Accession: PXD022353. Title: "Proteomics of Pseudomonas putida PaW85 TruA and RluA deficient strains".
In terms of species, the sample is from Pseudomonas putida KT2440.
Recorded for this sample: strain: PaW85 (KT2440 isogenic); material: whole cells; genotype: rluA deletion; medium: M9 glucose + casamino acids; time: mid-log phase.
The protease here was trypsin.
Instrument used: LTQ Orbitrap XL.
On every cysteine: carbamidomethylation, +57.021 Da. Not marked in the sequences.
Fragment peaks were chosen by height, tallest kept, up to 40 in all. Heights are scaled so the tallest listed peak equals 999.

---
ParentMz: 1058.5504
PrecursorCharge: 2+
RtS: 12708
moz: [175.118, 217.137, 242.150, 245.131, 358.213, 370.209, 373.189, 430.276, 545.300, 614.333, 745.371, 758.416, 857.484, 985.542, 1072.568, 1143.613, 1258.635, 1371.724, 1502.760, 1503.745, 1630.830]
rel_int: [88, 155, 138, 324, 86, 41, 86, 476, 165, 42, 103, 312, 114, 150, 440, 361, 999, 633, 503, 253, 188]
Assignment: LMLQQMIDASQVNVN[Deamidated]GVVR
Probability correct: 50%
Not ruled out: IMLQQMIDASQVNVN[Deamidated]GVVR, 50%
The I/L forms fit the peaks equally well.
Precursor neutral mass: 2115.086 Da
Peak labels (top candidate): 175.118 y1, 430.276 y4, 545.300 y5, 758.416 y7, 857.484 y8, 985.542 y9, 1072.568 y10, 1143.613 y11, 1258.635 y12, 1371.724 y13, 1502.760 y14, 1630.830 y15, 245.131 b2, 358.213 b3, 614.333 b5, 745.371 b6, 217.137 a2, 242.150 LQ internal, 370.209 LQQ internal, 373.189 MLQ internal